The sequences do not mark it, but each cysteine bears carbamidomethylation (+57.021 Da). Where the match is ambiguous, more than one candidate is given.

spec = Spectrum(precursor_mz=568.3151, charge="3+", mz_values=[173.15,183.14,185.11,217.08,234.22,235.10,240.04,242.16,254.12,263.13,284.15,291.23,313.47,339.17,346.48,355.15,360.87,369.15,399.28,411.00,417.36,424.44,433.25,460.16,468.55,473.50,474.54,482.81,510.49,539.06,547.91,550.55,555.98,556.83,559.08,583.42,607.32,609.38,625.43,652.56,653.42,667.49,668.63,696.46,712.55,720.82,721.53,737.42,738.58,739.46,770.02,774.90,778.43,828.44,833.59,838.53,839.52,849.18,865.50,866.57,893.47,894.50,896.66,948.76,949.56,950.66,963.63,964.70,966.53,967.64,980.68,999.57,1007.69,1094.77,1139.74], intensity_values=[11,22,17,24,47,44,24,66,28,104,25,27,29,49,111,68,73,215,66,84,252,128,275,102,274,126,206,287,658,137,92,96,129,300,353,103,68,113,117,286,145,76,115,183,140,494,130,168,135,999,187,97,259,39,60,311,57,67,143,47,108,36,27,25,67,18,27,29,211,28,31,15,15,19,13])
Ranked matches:
1. FDK[Label:13C(6)15N(2)]PIQQVNEELVK[Label:13C(6)15N(2)]: confident, 99%
Mods: a heavy SILAC label on K3 and a heavy SILAC label on K14; Error: -2.2 ppm; Matched intensity: 47%; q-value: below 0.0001; Protein: Probable glycine dehydrogenase (decarboxylating) subunit 1 (gcvPA, P64217); Organism: Staphylococcus aureus; Residues the ladder does not order: P4-I5, E10-L12
Assigned peaks: 254.12 = y2 +VK[Label:13C(6)15N(2)]; 625.43 = y5 +EEL; 313.47 = y5++; 739.46 = y6 +N; 838.53 = y7 +V; 966.53 = y8 +Q; 1094.77 = y9 +Q; 547.91 = y9++; 720.82 = y12++ +K[Label:13C(6)15N(2)]PI; 778.43 = y13++ +D; 263.13 = b2 +FD; 399.28 = b3 +K[Label:13C(6)15N(2)]; 609.38 = b5 +PI; 737.42 = b6 +Q; 369.15 = b6++; 865.50 = b7 +Q; 433.25 = b7++; 964.70 = b8 +V; 482.81 = b8++; 774.90 = b13++; 607.32 = y5-H2O; 411.00 = y7-H2O++; 949.56 = y8-NH3; 424.44 = b7-H2O++; 839.52 = y7 isotope; 866.57 = b7 isotope; 950.66 = y8-NH3 isotope; 967.64 = y8 isotope

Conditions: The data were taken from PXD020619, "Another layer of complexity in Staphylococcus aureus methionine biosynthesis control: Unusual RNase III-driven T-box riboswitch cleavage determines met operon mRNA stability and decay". Source species: Staphylococcus aureus subsp. aureus str. Newman. Sample conditions: strain: Newman; material: cells; medium: chemically defined medium without methionine; treatment: methionine addition after methionine deprivation; dose: 10 mM methionine. Digestion protease: trypsin. Fragment masses are of low resolution, good to about 0.5 m/z.